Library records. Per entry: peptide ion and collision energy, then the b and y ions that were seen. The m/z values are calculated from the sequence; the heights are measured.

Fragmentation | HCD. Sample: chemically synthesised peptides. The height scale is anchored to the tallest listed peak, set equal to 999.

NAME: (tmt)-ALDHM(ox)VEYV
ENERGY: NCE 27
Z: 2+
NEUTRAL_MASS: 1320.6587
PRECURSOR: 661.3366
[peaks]
- m/z 281.1496: 60 = y2
- m/z 333.6923: 50 = b4 2+
- m/z 407.2100: 350 = b5 2+
- m/z 410.1922: 20 = y3
- m/z 456.7442: 320 = b6 2+
- m/z 521.2654: 999 = b7 2+
- m/z 529.3184: 30 = b3
- m/z 602.7971: 470 = b8 2+
- m/z 666.3773: 70 = b4
- m/z 813.4127: 40 = b5
- m/z 912.4811: 40 = b6
- m/z 1041.5237: 20 = b7

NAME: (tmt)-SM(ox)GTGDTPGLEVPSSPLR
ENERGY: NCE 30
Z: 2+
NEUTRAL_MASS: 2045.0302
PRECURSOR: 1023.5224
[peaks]
- m/z 175.1190: 170 = y1
- m/z 317.2022: 230 = b1
- m/z 385.2558: 120 = y3
- m/z 464.2376: 60 = b2
- m/z 472.2878: 70 = y4
- m/z 521.2591: 30 = b3
- m/z 559.3198: 40 = y5
- m/z 622.3068: 60 = b4
- m/z 626.8484: 10 = y12 2+
- m/z 656.3726: 539 = y6
- m/z 679.3282: 30 = b5
- m/z 755.4410: 480 = y7
- m/z 794.3552: 579 = b6
- m/z 884.4836: 90 = y8
- m/z 895.4029: 190 = b7
- m/z 997.5677: 40 = y9
- m/z 1049.4771: 30 = b9
- m/z 1054.5891: 110 = y10
- m/z 1151.6418: 599 = y11
- m/z 1162.5612: 30 = b10
- m/z 1252.6896: 999 = y12
- m/z 1291.6038: 150 = b11
- m/z 1367.7166: 50 = y13
- m/z 1390.6721: 160 = b12
- m/z 1424.7380: 170 = y14
- m/z 1525.7856: 60 = y15
- m/z 1582.8071: 130 = y16
- m/z 1729.8425: 20 = y17
- m/z 1871.9258: 20 = b17

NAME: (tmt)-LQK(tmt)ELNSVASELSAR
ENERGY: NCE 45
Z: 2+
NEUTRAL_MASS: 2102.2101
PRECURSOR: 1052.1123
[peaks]
- m/z 175.1190: 320 = y1
- m/z 246.1561: 50 = y2
- m/z 333.1881: 50 = y3
- m/z 343.2543: 999 = b1
- m/z 446.2722: 170 = y4
- m/z 471.3128: 190 = b2
- m/z 575.3148: 30 = y5
- m/z 636.3898: 180 = b7 2+
- m/z 662.3468: 40 = y6
- m/z 685.9240: 90 = b8 2+
- m/z 721.4426: 50 = b9 2+
- m/z 733.3839: 70 = y7
- m/z 764.9586: 30 = b10 2+
- m/z 828.5707: 70 = b3
- m/z 832.4523: 40 = y8
- m/z 919.4843: 50 = y9
- m/z 957.6133: 90 = b4
- m/z 1033.5272: 40 = y10
- m/z 1070.6974: 60 = b5
- m/z 1146.6113: 80 = y11
- m/z 1184.7404: 70 = b6
- m/z 1271.7723: 30 = b7
- m/z 1275.6539: 20 = y12

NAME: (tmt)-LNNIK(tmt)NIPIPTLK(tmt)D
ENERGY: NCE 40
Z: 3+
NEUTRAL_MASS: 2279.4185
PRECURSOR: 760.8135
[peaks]
- m/z 343.2543: 90 = b1
- m/z 401.7472: 30 = y5 2+
- m/z 457.2972: 50 = b2
- m/z 458.2893: 20 = y6 2+
- m/z 491.3027: 150 = y2
- m/z 521.3447: 200 = b5 2+
- m/z 571.3401: 130 = b3
- m/z 578.3661: 999 = b6 2+
- m/z 604.3867: 110 = y3
- m/z 634.9082: 490 = b7 2+
- m/z 683.4346: 70 = b8 2+
- m/z 684.4242: 70 = b4
- m/z 705.4344: 80 = y4
- m/z 739.9766: 100 = b9 2+
- m/z 799.0081: 20 = y10 2+
- m/z 802.4872: 599 = y5
- m/z 915.5712: 30 = y6
- m/z 969.5930: 10 = y13 2+
- m/z 1012.6240: 200 = y7
- m/z 1041.6821: 20 = b5
- m/z 1125.7081: 20 = y8
- m/z 1155.7250: 70 = b6
- m/z 1239.7510: 10 = y9
- m/z 1268.8091: 40 = b7

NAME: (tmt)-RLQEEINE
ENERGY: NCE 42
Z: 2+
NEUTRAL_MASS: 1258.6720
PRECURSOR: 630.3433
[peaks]
- m/z 148.0604: 100 = y1
- m/z 262.1034: 130 = y2
- m/z 378.7319: 270 = b4 2+
- m/z 386.2713: 60 = b1
- m/z 443.2532: 999 = b5 2+
- m/z 499.3554: 40 = b2
- m/z 499.7953: 120 = b6 2+
- m/z 556.8167: 170 = b7 2+
- m/z 756.4565: 150 = b4
- m/z 885.4991: 390 = b5

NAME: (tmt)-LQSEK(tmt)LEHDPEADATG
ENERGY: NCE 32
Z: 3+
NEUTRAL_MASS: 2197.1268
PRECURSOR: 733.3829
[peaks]
- m/z 177.0870: 247 = y2
- m/z 343.2543: 41 = b1
- m/z 471.3128: 31 = b2
- m/z 522.8263: 51 = b5 2+
- m/z 579.3683: 82 = b6 2+
- m/z 643.8896: 247 = b7 2+
- m/z 660.2835: 93 = y7
- m/z 687.3875: 41 = b4
- m/z 712.4191: 278 = b8 2+
- m/z 769.9326: 999 = b9 2+
- m/z 818.4590: 41 = b10 2+
- m/z 882.9803: 51 = b11 2+
- m/z 976.0123: 82 = b13 2+

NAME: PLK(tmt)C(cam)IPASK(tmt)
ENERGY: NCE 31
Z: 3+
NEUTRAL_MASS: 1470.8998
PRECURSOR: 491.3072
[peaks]
- m/z 211.1441: 37 = b2
- m/z 284.7047: 125 = b3 2+
- m/z 316.2025: 112 = y4 2+
- m/z 364.7200: 412 = b4 2+
- m/z 376.2757: 62 = y1
- m/z 421.2620: 87 = b5 2+
- m/z 463.3078: 87 = y2
- m/z 534.3448: 75 = y3
- m/z 568.4020: 87 = b3
- m/z 631.3976: 999 = y4
- m/z 687.9308: 12 = y8 2+
- m/z 728.4327: 37 = b4
- m/z 744.4817: 25 = y5
- m/z 841.5167: 50 = b5

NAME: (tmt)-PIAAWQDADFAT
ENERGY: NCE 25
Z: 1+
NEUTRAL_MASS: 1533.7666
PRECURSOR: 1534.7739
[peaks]
- m/z 440.3070: 310 = b2
- m/z 511.3441: 420 = b3
- m/z 582.3813: 669 = b4
- m/z 768.4606: 579 = b5
- m/z 896.5192: 589 = b6
- m/z 953.4000: 60 = y8
- m/z 1011.5461: 889 = b7
- m/z 1082.5833: 370 = b8
- m/z 1095.4741: 20 = y10
- m/z 1197.6101: 999 = b9
- m/z 1344.6786: 749 = b10
- m/z 1415.7157: 939 = b11

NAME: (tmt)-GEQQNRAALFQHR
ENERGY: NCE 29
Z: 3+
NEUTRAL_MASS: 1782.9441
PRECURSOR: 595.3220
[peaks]
- m/z 175.1190: 999 = y1
- m/z 287.1917: 80 = b1
- m/z 294.1561: 50 = y4 2+
- m/z 312.1779: 90 = y2
- m/z 416.2343: 180 = b2
- m/z 440.2365: 60 = y3
- m/z 471.7514: 220 = b6 2+
- m/z 542.7885: 110 = b8 2+
- m/z 544.2928: 220 = b3
- m/z 587.3049: 280 = y4
- m/z 599.3305: 240 = b9 2+
- m/z 672.3514: 170 = b4
- m/z 672.8647: 240 = b10 2+
- m/z 684.8658: 240 = y11 2+
- m/z 700.3889: 190 = y5
- m/z 736.8940: 749 = b11 2+
- m/z 771.4260: 300 = y6
- m/z 786.3943: 90 = b5
- m/z 805.4235: 509 = b12 2+
- m/z 842.4631: 390 = y7
- m/z 1472.7808: 110 = b11

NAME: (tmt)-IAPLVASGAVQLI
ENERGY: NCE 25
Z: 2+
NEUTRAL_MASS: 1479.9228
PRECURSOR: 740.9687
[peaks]
- m/z 132.1019: 115 = y1
- m/z 245.1860: 192 = y2
- m/z 343.2543: 77 = b1
- m/z 373.2445: 461 = y3
- m/z 414.2914: 154 = b2
- m/z 472.3130: 77 = y4
- m/z 624.4282: 154 = b4
- m/z 723.4966: 461 = b5
- m/z 758.4407: 38 = y8
- m/z 794.5338: 576 = b6
- m/z 881.5658: 192 = b7
- m/z 938.5872: 154 = b8
- m/z 1009.6243: 730 = b9
- m/z 1108.6927: 999 = b10
- m/z 1236.7513: 269 = b11